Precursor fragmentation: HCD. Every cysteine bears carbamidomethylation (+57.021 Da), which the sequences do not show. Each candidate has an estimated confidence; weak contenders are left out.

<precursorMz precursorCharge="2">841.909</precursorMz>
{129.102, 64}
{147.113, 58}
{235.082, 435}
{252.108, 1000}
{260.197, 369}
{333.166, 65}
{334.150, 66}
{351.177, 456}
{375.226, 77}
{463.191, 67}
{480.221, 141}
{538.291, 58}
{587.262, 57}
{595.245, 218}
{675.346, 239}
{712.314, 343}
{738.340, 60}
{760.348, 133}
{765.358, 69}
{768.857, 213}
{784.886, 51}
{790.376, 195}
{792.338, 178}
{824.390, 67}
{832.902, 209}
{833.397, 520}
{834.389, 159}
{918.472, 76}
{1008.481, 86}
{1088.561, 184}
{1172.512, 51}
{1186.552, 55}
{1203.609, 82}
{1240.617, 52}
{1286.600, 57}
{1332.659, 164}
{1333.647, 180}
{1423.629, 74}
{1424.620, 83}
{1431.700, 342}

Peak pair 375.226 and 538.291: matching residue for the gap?
They sit 163.065 apart, and that matches tyrosine (Y) (residue mass 163.063).

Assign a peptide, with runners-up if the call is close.
NHVEDGLKDHYDIK
Estimated probability: 99%

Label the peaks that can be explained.
252.108 b2+; 833.397 precursor-NH3++; 351.177 b3+; 235.082 b2-NH3+; 260.197 y2+; 712.314 b12++; 1431.700 y12+; 675.346 y5+; 595.245 b5+; 768.857 b13++; 832.902 precursor-H2O++; 790.376 y6+; 1088.561 y9+; 1332.659 y11+; 480.221 b4+; 760.348 b13-NH3++; 1008.481 b9+; 1424.620 b12+ isotope; 1203.609 y10+; 375.226 y3+; 918.472 y7+; 1423.629 b12+; 765.358 b7+; 463.191 b4-NH3+; 334.150 b3-NH3+; 333.166 b3-H2O+; 129.102 y1-H2O+; 147.113 y1+; 538.291 y4+; 1186.552 y10-NH3+; 784.886 y13++

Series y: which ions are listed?
y1, y2, y3, y4, y5, y6, y7, y9, y10, y11, y12 and y13.

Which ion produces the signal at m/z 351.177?
For m/z 351.177, the assignment is b3+: the first 3 residues (NHV), charge 1+.

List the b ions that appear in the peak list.
b2, b3, b4, b5, b7, b9, b12 and b13.